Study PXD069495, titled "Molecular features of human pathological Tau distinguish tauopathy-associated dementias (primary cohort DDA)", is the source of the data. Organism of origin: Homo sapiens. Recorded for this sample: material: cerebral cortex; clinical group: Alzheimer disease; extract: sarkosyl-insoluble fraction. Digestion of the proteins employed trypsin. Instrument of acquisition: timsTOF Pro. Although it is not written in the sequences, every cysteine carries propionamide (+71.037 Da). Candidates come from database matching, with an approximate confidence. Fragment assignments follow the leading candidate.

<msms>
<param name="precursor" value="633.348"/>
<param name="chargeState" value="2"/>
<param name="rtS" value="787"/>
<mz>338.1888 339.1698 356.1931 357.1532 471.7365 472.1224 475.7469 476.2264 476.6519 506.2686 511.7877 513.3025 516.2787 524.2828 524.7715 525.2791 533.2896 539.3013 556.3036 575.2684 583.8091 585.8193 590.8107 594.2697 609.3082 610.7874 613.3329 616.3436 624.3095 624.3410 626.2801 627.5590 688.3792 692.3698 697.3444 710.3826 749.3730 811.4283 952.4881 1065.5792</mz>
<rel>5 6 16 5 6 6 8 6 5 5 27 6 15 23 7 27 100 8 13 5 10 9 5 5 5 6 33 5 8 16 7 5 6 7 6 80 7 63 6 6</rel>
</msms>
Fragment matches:
y3 356.19
y6 613.33
y10^2 516.28
b5 556.30
b7 710.38
y3-H2O 338.19
b7-H2O 692.37
p-H2O^2 624.34
Possible identities: {"HPHAIPGSILSH": "long shot"}
Precursor neutral mass: 1264.681 Da